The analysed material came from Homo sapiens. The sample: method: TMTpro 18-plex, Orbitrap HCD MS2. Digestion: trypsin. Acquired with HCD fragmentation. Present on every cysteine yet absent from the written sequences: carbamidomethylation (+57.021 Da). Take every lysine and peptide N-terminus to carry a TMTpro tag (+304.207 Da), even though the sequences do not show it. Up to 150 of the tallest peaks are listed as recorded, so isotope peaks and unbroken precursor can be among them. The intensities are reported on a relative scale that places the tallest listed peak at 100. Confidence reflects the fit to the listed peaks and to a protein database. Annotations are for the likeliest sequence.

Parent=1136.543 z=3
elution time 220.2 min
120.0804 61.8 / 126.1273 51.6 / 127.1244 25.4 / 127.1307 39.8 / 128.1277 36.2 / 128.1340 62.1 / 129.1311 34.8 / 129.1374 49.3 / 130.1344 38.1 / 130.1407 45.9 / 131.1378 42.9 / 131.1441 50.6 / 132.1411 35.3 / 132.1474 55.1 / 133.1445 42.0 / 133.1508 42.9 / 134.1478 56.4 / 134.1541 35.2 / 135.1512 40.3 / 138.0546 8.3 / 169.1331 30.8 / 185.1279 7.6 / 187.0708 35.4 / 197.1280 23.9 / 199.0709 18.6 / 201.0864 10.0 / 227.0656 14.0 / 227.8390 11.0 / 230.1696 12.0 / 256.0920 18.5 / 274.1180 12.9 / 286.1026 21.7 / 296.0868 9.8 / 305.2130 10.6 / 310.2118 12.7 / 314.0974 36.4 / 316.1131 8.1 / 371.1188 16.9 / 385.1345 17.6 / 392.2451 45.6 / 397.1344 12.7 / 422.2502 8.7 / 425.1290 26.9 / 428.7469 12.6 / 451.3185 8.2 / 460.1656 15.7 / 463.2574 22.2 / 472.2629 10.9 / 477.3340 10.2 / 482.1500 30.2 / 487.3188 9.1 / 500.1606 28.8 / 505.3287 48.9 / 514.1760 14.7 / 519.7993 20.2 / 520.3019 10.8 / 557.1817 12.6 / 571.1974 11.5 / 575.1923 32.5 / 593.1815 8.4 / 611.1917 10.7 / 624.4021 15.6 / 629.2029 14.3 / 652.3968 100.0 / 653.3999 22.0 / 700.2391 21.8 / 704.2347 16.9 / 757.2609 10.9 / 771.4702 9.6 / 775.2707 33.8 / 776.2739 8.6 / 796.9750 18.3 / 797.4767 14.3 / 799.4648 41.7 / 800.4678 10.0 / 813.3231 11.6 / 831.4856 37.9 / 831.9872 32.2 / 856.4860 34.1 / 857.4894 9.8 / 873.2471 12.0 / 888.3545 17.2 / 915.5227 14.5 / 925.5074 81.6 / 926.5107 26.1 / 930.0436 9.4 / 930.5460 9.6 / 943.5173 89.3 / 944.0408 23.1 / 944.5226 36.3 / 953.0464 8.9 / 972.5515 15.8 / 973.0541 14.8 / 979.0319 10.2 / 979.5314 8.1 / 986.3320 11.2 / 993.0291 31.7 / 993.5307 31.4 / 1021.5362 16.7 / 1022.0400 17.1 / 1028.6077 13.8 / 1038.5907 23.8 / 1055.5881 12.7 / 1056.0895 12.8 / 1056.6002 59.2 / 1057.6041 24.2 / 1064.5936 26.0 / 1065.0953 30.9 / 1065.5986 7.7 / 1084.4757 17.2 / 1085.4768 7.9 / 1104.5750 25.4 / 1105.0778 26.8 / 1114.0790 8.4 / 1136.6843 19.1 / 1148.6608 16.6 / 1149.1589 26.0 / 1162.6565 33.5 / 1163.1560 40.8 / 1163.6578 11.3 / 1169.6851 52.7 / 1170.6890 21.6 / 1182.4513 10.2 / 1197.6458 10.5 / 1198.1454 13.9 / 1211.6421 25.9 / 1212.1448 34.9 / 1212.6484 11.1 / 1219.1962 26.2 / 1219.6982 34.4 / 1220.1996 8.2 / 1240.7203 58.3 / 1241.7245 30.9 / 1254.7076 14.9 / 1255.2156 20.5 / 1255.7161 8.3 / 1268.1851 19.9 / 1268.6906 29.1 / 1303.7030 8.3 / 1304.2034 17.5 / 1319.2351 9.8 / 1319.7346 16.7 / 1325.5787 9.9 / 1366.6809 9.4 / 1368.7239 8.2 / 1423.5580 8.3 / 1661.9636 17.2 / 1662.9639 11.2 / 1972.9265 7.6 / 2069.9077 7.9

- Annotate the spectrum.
    873.2471 y(8)
  986.3320 y(9) +L
  1182.4513 y(11) +PV
  1423.5580 y(14) +GPS
  392.2451 b(1) +S
  505.3287 b(2) +L
  652.3968 b(3) +F
  799.4648 b(4) +F
  856.4860 b(5) +G
  943.5173 b(6) +S
  1056.6002 b(7) +I
  1169.6851 b(8) +L
  1240.7203 b(9) +A
  796.9750 b(12)^2+ +PVR
  993.0291 b(15)^2+ +S[+79.9663]PQ
  1021.5362 b(16)^2+ +G
  1211.6421 b(20)^2+
  1268.1851 b(21)^2+ +L
  1303.7030 b(22)^2+ +A
  187.0708 y(2)-H2O
  460.1656 y(5)-H3PO4
  575.1923 y(6)-H3PO4
  704.2347 y(7)-H3PO4
  775.2707 y(8)-H3PO4
  888.3545 y(9)-H3PO4
  1084.4757 y(11)-H3PO4
  1325.5787 y(14)-H3PO4
  2069.9077 y(20)-H3PO4
  487.3188 b(2)-H2O
  925.5074 b(6)-H2O
  1038.5907 b(7)-H2O
  1661.9636 b(13)-H3PO4
  831.4856 b(13)-H3PO4^2+
  944.0408 b(15)-H3PO4^2+
  972.5515 b(16)-H3PO4^2+
  1064.5936 b(18)-H3PO4^2+
  1104.5750 b(18)-H2O^2+
  1162.6565 b(20)-H3PO4^2+
  1219.1962 b(21)-H3PO4^2+
  1254.7076 b(22)-H3PO4^2+
  1319.2351 b(23)-H3PO4^2+
  477.3340 a(2)
  624.4021 a(3)
  771.4702 a(4)
  915.5227 a(6)
  1028.6077 a(7)
  169.1331 int PV-CO
  185.1279 int LA
  197.1280 int PV
  201.0864 int AE
  310.2118 int PVL
  316.1131 int AED
  120.0804 imm(F)
  305.2130 whole tag
  126.1273 reporter ion
  127.1244 reporter ion
  127.1307 reporter ion
  128.1277 reporter ion
  128.1340 reporter ion
  129.1311 reporter ion
  129.1374 reporter ion
  130.1344 reporter ion
  130.1407 reporter ion
  131.1378 reporter ion
  131.1441 reporter ion
  132.1411 reporter ion
  132.1474 reporter ion
  133.1445 reporter ion
  133.1508 reporter ion
  134.1478 reporter ion
  134.1541 reporter ion
  135.1512 reporter ion
  653.3999 b(3) iso1
  776.2739 y(8)-H3PO4 iso1
  797.4767 b(12)^2+ iso1
  800.4678 b(4) iso1
  831.9872 b(13)-H3PO4^2+ iso1
  857.4894 b(5) iso1
  926.5107 b(6)-H2O iso1
  944.5226 b(6) iso1
  973.0541 b(16)-H3PO4^2+ iso1
  993.5307 b(15)^2+ iso1
  1022.0400 b(16)^2+ iso1
  1057.6041 b(7) iso1
  1065.0953 b(18)-H3PO4^2+ iso1
  1065.5986 b(18)-H3PO4^2+ iso2
  1085.4768 y(11)-H3PO4 iso1
  1105.0778 b(18)-H2O^2+ iso1
  1163.1560 b(20)-H3PO4^2+ iso1
  1163.6578 b(20)-H3PO4^2+ iso2
  1170.6890 b(8) iso1
  1212.1448 b(20)^2+ iso1
  1212.6484 b(20)^2+ iso2
  1219.6982 b(21)-H3PO4^2+ iso1
  1220.1996 b(21)-H3PO4^2+ iso2
  1241.7245 b(9) iso1
  1255.2156 b(22)-H3PO4^2+ iso1
  1255.7161 b(22)-H3PO4^2+ iso2
  1268.6906 b(21)^2+ iso1
  1304.2034 b(22)^2+ iso1
  1319.7346 b(23)-H3PO4^2+ iso1
  1662.9639 b(13)-H3PO4 iso1

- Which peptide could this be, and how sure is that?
  SLFFGSILAPVRS[+79.9663]PQGPSPVLAEDS[+79.9663]EGEG (high)

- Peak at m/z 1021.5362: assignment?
  The peak at m/z 1021.5362 is the ion b(16)^2+, which here means the first 16 residues (SLFFGSILAPVRSPQG), charge 2+.